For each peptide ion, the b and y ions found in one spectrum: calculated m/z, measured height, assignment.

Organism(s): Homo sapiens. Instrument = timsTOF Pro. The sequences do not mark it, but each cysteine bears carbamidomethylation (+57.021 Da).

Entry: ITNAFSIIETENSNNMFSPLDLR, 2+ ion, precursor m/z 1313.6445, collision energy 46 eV
m=400.219;h=76 "b4"
m=547.287;h=44 "b5"
m=613.367;h=10 "y5"
m=634.320;h=84 "b6"
m=700.399;h=80 "y6"
m=747.404;h=57 "b7"
m=847.467;h=92 "y7"
m=860.488;h=33 "b8"
m=989.530;h=100 "b9"
m=1407.669;h=81 "y12"

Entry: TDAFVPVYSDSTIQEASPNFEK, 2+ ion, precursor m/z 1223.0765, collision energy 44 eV
m=435.187;h=87 "b4"
m=534.256;h=100 "b5"
m=634.320;h=50 "y5"
m=721.352;h=62 "y6"
m=730.377;h=80 "b7"
m=921.431;h=57 "y8"
m=1283.579;h=34 "b12"

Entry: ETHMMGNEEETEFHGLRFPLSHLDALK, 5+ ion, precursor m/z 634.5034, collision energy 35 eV
m=260.197;h=51 "y2"
m=331.234;h=69 "y3"
m=368.156;h=54 "b3"
m=392.222;h=41 "y7^2"
m=446.261;h=48 "y4"
m=499.197;h=76 "b4"
m=559.345;h=18 "y5"
m=630.237;h=32 "b5"
m=687.259;h=100 "b6"
m=733.928;h=84 "y13^2"
m=783.298;h=38 "b13^2"
m=783.436;h=96 "y7"
m=801.302;h=41 "b7"
m=802.457;h=27 "y14^2"
m=875.991;h=54 "y15^2"
m=896.520;h=30 "y8"
m=930.344;h=96 "b8"
m=991.036;h=70 "y17^2"
m=993.573;h=30 "y9"
m=1055.558;h=76 "y18^2"

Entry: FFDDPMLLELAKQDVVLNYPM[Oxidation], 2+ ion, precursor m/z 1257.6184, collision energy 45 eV
m=263.106;h=100 "y2"
m=426.169;h=55 "y3"
m=525.198;h=25 "b4"
m=540.212;h=31 "y4"
m=653.296;h=33 "y5"
m=752.365;h=25 "y6"
m=753.291;h=32 "b6"
m=866.375;h=17 "b7"
m=979.459;h=10 "b8"
m=1292.623;h=21 "b11"

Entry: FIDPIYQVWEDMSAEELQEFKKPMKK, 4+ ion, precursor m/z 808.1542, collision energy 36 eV
m=376.187;h=47 "b3"
m=473.239;h=36 "b4"
m=503.301;h=36 "y4"
m=586.324;h=26 "b5"
m=631.396;h=62 "y5"
m=703.397;h=50 "y11^2"
m=749.387;h=34 "b6"
m=767.919;h=75 "y12^2"
m=803.437;h=44 "y13^2"
m=846.953;h=39 "y14^2"
m=877.445;h=63 "b7"
m=906.559;h=19 "y7"
m=912.473;h=50 "y15^2"
m=969.987;h=56 "y16^2"
m=976.514;h=45 "b8"
m=1034.508;h=86 "y17^2"
m=1035.602;h=62 "y8"
m=1127.548;h=100 "y18^2"
m=1162.593;h=38 "b9"
m=1177.082;h=60 "y19^2"
m=1276.745;h=41 "y10"

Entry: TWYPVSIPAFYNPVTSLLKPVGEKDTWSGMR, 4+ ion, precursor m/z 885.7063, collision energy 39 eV
m=288.134;h=81 "b2"
m=451.198;h=66 "b3"
m=548.250;h=94 "b4"
m=647.319;h=53 "b5"
m=734.351;h=77 "b6"
m=737.340;h=64 "y6"
m=802.417;h=85 "y14^2"
m=847.435;h=44 "b7"
m=852.367;h=45 "y7"
m=858.959;h=100 "y15^2"
m=902.475;h=50 "y16^2"
m=952.999;h=81 "y17^2"
m=1002.533;h=48 "y18^2"
m=1051.059;h=10 "y19^2"
m=1216.157;h=8 "b22^2"
m=1263.146;h=8 "y22^2"
m=1347.191;h=39 "y24^2"

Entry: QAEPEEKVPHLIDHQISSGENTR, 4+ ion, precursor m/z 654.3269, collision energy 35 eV
m=329.146;h=20 "b3"
m=555.241;h=9 "b5"
m=576.274;h=33 "y5"
m=663.306;h=36 "y6"
m=750.338;h=100 "y7"
m=803.900;h=41 "y14^2"
m=852.427;h=39 "y15^2"
m=863.422;h=30 "y8"
m=991.480;h=22 "y9"
m=1356.650;h=16 "y12"

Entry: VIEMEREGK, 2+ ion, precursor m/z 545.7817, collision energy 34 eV
m=204.134;h=100 "y2"
m=489.278;h=82 "y4"
m=618.321;h=52 "y5"
m=749.361;h=74 "y6"
m=758.387;h=36 "b6"
m=878.404;h=57 "y7"
m=991.488;h=12 "y8"

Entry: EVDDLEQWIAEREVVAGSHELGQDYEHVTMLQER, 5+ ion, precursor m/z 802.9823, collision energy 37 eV
m=459.172;h=51 "b4"
m=507.263;h=90 "y8^2"
m=545.304;h=38 "y4"
m=676.345;h=54 "y5"
m=777.392;h=40 "y6"
m=856.910;h=100 "b14^2"
m=876.461;h=18 "y7"
m=992.963;h=36 "y16^2"
m=1064.990;h=7 "y18^2"
m=1128.521;h=85 "b9"
m=1142.562;h=7 "y9"
m=1150.042;h=78 "y20^2"

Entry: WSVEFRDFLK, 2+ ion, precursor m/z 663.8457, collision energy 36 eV
m=502.230;h=100 "b4"
m=678.393;h=96 "y5"
m=825.462;h=83 "y6"
m=920.426;h=32 "b7"
m=954.504;h=90 "y7"
m=1053.573;h=66 "y8"
m=1067.495;h=44 "b8"
m=1140.605;h=63 "y9"
m=1180.579;h=55 "b9"

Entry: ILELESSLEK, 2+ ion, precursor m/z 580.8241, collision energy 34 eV
m=227.175;h=100 "b2"
m=276.155;h=75 "y2"
m=356.218;h=34 "b3"
m=476.271;h=56 "y4"
m=563.304;h=92 "y5"
m=692.346;h=49 "y6"
m=805.430;h=93 "y7"
m=934.473;h=70 "y8"
m=1047.557;h=10 "y9"